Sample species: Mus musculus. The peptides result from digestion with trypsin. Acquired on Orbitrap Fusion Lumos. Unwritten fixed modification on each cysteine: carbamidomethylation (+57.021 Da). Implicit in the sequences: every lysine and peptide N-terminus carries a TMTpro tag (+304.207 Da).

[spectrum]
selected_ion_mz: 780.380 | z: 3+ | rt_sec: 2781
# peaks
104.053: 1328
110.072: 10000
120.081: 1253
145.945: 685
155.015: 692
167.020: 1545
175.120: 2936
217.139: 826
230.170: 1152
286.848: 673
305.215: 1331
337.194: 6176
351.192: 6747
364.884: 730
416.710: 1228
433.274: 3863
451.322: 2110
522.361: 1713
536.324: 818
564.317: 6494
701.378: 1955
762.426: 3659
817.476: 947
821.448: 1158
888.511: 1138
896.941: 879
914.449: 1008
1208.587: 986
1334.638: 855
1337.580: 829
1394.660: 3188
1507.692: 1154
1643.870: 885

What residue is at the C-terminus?
The residue is arginine (R).

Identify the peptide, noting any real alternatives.
QMHMIGEEEESEIFGLR (90%)

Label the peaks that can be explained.
104.053 (imm M), 110.072 (imm H), 120.081 (imm F), 175.120 (y1), 305.215 (whole tag), 351.192 (b3++), 416.710 (b4++), 433.274 (b1), 536.324 (a2), 564.317 (b2), 701.378 (b3), 821.448 (y7), 1208.587 (y10), 1394.660 (y12)